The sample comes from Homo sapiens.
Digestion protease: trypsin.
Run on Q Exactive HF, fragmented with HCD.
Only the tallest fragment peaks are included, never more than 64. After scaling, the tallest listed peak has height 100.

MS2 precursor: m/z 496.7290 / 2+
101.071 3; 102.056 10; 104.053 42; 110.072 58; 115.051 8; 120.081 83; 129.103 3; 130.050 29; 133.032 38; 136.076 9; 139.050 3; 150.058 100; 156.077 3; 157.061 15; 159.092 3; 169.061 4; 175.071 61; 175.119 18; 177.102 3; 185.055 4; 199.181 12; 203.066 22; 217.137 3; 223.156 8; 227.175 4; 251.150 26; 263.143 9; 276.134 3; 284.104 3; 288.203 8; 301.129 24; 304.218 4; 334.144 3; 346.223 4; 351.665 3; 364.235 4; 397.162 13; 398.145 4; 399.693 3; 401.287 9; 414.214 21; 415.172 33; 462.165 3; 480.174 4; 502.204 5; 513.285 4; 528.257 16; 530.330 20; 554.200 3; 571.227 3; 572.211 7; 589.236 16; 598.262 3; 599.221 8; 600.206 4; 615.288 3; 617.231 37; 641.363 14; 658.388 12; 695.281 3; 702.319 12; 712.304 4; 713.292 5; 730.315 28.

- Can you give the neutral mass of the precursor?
  It comes to 991.443 Da, via (m/z − 1.00728) × 2.

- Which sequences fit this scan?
  DSNYHLLM
Conf.: firm, 98%
Could also be: -

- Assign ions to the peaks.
  m/z 150.058: y1
m/z 263.143: y2
m/z 513.285: y4
m/z 203.066: b2
m/z 480.174: b4
m/z 617.231: b5
m/z 730.315: b6
m/z 185.055: b2-H2O
m/z 462.165: b4-H2O
m/z 599.221: b5-H2O
m/z 600.206: b5-NH3
m/z 712.304: b6-H2O
m/z 713.292: b6-NH3
m/z 175.071: a2
m/z 589.236: a5
m/z 702.319: a6
m/z 199.181: int LL-CO
m/z 223.156: int HL-CO
m/z 227.175: int LL
m/z 251.150: int HL
m/z 301.129: int YH
m/z 364.235: int HLL
m/z 414.214: int YHL
m/z 415.172: int NYH
m/z 502.204: int SNYH
m/z 528.257: int NYHL
m/z 104.053: immonium M
m/z 110.072: immonium H
m/z 136.076: immonium Y